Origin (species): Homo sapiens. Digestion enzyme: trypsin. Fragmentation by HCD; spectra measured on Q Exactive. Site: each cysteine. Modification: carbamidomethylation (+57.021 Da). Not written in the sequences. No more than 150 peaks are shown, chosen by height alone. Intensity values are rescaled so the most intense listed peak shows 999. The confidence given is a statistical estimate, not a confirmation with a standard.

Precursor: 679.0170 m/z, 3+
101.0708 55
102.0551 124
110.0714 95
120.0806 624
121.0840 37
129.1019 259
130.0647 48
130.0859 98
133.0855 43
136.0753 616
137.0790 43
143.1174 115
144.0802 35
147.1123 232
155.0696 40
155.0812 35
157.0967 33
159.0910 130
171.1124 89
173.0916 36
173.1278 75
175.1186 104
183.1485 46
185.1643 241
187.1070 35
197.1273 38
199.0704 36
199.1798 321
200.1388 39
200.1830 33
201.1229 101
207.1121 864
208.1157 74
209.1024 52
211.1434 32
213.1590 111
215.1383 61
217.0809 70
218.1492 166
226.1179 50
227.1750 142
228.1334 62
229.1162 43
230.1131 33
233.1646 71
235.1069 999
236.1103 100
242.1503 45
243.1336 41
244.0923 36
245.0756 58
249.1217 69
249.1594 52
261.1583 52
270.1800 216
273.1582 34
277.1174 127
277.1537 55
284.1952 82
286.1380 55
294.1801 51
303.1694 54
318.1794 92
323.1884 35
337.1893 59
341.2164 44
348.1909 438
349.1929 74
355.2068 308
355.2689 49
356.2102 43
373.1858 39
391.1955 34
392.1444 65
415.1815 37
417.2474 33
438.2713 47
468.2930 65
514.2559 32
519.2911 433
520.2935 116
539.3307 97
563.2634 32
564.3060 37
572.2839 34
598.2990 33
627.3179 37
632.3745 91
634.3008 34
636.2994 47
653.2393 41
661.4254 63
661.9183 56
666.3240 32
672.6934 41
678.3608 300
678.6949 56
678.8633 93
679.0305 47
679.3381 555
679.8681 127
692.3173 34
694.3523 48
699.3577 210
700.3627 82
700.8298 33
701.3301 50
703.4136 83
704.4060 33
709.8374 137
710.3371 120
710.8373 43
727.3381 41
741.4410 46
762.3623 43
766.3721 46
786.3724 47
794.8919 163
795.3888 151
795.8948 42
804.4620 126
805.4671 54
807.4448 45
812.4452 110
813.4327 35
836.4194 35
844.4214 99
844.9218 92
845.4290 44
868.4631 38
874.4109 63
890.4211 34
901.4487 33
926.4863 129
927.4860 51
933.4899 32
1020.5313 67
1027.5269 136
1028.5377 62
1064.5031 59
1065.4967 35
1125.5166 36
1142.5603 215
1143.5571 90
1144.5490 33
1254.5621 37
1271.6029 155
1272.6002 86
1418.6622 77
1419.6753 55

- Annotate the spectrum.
  y1	147.11
y2	218.15
y3	355.21
y4	468.29
y5	539.33
y6	699.36
y7	812.45
y8	926.49
y9	1027.53
y10	1142.56
y11	1271.60
y11++	636.30
y12	1418.66
y12++	709.84
y13++	766.37
y14++	794.89
y15++	844.42
b2	235.11
b3	348.19
y1-H2O	129.10
y1-NH3	130.09
y2-H2O	200.14
y2-NH3	201.12
y10-NH3++	563.26
y11-NH3	1254.56
y12-H2O++	700.83
y12-NH3++	701.33
y14-NH3++	786.37
a2	207.11
int(GL-CO)	143.12
int(VG)	157.10
int(GL)	171.11
int(LV-CO)	185.16
int(DT-H2O)	199.07
int(HA)	209.10
int(LV)	213.16
int(DT)	217.08
int(NL)	228.13
int(LF-CO)	233.16
int(ED)	245.08
int(FE-CO)	249.12
int(YL-CO)	249.16
int(LF)	261.16
int(LVG)	270.18
int(FE)	277.12
int(YL)	277.15
int(GLF)	318.18
int(FED)	392.14
int(VGLF)	417.25
immonium E	102.06
immonium H	110.07
immonium F	120.08
immonium Y	136.08
immonium F iso1	121.08
immonium Y iso1	137.08
a2 iso1	208.12
b2 iso1	236.11
b3 iso1	349.19
y3 iso1	356.21
y6 iso1	700.36
y12++ iso1	710.34
y12++ iso2	710.84
y14++ iso1	795.39
y14++ iso2	795.89
y15++ iso1	844.92
y15++ iso2	845.43
y8 iso1	927.49
y9 iso1	1028.54
y10 iso1	1143.56
y11 iso1	1272.60
y12 iso1	1419.68

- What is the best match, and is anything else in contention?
  1. AYLVGLFEDTNLCAIHAK | almost certain

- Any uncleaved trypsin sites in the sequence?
  None.